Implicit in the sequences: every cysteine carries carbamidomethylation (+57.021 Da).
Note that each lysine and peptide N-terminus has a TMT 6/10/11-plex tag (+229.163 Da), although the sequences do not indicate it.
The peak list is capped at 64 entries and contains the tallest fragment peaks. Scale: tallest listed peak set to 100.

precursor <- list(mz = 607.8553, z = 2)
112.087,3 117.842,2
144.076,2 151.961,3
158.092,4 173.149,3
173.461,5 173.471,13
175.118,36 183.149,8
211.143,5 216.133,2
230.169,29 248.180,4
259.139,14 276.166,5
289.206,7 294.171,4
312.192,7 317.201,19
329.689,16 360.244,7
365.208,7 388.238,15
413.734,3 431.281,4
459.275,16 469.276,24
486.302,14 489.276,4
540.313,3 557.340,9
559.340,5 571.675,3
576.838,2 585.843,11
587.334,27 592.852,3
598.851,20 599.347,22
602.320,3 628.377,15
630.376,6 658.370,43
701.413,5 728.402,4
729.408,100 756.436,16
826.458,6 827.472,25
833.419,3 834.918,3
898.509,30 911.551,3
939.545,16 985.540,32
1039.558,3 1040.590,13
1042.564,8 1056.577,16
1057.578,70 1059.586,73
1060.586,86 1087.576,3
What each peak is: y1 +R at 175.118, y2 +T at 276.166, y4 +PI at 486.302, y5 +A at 557.340, y6 +A at 628.377, y7 +Q at 756.436, y8 +A at 827.472, y9 +A at 898.509, b1 +S at 317.201, b2 +A at 388.238, b3 +A at 459.275, b4 +Q at 587.334, b5 +A at 658.370, b6 +A at 729.408, b7 +P at 826.458, b8 +I at 939.545, b9 +T at 1040.590, y1-NH3 at 158.092, y2-NH3 at 259.139, y4-NH3 at 469.276, y5-NH3 at 540.313, a1 at 289.206, a2 at 360.244, a3 at 431.281, a4 at 559.340, a5 at 630.376, a6 at 701.413, a8 at 911.551, p-H2O^2 at 598.851, p-NH3^2 at 599.347, internal PI-CO at 183.149, internal PI at 211.143, internal PIT at 312.192, imm R-NH3 at 112.087, intact tag at 230.169
Candidate: SAAQAAPITR
Match probability: 99%
Mods: only the fixed ones
Formula: C49[13C]4H92N15[15N]O16
Explained intensity: 60%
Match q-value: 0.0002
Organism: Chaetomium thermophilum

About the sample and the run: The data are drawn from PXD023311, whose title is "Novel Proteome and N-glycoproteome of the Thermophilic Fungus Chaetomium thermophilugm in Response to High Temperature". Species: Thermochaetoides thermophila. Sample details: strain: CGMCC 3.17990; material: mycelium; medium: CCM medium; time: 3 days growth; temperature: 30, 50 and 55 °C mixed in one TMT set; fraction: 10. Digestion protease: trypsin. For these measurements the instrument was Q Exactive Plus and fragmentation was done by HCD.